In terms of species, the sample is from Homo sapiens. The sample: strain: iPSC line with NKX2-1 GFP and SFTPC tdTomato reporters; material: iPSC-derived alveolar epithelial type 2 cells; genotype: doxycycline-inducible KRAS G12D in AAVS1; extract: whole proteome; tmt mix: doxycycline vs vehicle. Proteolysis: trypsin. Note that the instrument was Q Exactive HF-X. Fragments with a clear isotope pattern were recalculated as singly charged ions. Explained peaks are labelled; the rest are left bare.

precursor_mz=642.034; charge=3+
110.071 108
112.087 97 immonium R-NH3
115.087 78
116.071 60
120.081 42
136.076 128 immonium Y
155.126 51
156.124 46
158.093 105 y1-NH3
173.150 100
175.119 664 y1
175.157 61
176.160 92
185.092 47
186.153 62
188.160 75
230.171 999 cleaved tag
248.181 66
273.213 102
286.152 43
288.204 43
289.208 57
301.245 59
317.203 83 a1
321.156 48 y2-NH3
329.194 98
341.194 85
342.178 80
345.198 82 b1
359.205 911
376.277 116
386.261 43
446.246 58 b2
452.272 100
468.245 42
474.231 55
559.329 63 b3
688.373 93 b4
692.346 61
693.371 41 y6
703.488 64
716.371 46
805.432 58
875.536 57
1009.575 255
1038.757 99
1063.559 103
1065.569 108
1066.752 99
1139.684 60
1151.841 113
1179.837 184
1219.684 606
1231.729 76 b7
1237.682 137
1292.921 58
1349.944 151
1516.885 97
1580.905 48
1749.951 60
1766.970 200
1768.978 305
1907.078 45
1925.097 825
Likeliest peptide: (tmt)-DTIEVSK(tmt)LNGAYR (confidence 99%)
Mods: a TMT 6/10/11-plex tag on the N-terminus and a TMT 6/10/11-plex tag on K7; Formula: C79[13C]8H144N20[15N]2O26; Calculated monoisotopic mass: 1923.0831 Da; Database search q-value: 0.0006; Protein match: Prolow-density lipoprotein receptor-related protein 1 (LRP1, Q07954); Species: Homo sapiens; Neutral mass: 1923.080 Da; Order not fixed by the main ion series: V5-K7, L8-Y12